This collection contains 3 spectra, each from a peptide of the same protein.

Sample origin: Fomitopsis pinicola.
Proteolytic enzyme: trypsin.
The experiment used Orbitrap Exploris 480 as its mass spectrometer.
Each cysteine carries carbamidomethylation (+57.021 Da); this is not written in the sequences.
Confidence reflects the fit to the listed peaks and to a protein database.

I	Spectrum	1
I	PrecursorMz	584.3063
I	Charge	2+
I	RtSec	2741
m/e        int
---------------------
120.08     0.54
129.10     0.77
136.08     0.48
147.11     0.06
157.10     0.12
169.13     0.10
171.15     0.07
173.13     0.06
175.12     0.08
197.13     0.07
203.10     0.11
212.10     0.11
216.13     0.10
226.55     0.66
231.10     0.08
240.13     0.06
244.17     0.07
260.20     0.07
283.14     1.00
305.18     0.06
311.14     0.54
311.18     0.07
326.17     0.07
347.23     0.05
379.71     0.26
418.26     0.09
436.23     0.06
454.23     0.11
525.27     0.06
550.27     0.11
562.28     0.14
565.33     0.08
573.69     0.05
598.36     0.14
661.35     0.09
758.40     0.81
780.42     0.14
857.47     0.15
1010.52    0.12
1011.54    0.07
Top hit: FYVPVEQASK (high, 99%)
Matched peaks: y1 = 147.11, y3 = 305.18, y5 = 562.28, y6 = 661.35, y7 = 758.40, y7++ = 379.71, y8 = 857.47, b2 = 311.14, y1-H2O = 129.10, y2-H2O = 216.13, a2 = 283.14, VP-CO internal = 169.13, VP internal = 197.13, PVEQ internal = 454.23, PVEQA internal = 525.27, immonium F = 120.08, immonium Y = 136.08

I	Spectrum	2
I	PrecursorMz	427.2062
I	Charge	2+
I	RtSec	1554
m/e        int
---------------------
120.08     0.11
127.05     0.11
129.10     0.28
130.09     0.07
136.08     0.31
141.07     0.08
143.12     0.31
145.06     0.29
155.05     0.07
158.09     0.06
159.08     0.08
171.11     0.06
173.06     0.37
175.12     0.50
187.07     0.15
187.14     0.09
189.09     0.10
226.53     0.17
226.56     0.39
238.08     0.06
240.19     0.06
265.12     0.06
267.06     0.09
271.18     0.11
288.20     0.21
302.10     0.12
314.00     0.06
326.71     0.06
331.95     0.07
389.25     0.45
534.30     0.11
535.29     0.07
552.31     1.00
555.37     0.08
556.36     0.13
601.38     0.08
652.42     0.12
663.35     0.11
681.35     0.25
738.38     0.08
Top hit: DGEYTLR (high, 99%)
Matched peaks: y1 = 175.12, y2 = 288.20, y3 = 389.25, y4 = 552.31, y5 = 681.35, y6 = 738.38, b2 = 173.06, b3 = 302.10, y1-NH3 = 158.09, y2-NH3 = 271.18, y4-H2O = 534.30, y4-NH3 = 535.29, y5-H2O = 663.35, b2-H2O = 155.05, a2 = 145.06, GE-CO internal = 159.08, GE internal = 187.07, YT internal = 265.12, immonium Y = 136.08

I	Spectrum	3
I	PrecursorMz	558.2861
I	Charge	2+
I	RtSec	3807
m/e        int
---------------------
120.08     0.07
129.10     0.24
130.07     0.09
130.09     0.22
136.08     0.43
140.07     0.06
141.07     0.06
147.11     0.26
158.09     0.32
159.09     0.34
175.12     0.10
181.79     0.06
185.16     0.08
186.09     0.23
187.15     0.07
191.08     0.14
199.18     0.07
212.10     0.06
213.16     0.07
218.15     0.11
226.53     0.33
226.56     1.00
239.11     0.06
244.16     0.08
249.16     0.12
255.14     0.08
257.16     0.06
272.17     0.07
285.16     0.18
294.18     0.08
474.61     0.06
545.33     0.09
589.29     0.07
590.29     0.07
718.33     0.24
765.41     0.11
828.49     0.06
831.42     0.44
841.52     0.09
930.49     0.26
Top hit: NAVIEMWPR (high, 99%)
Matched peaks: y1 = 175.12, y2 = 272.17, y4 = 589.29, y5 = 718.33, y6 = 831.42, y7 = 930.49, b2 = 186.09, b3 = 285.16, y2-NH3 = 255.14, a2 = 158.09, a3 = 257.16, immonium W = 159.09

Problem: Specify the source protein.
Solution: Kynureninase (BNA5, S8EM43, Fomitopsis schrenkii).

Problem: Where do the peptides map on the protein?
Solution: NAVIEMWPR (133-141), DGEYTLR (142-148), FYVPVEQASK (325-334).

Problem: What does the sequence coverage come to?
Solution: The coverage comes to 26 of 431 residues, or 6%.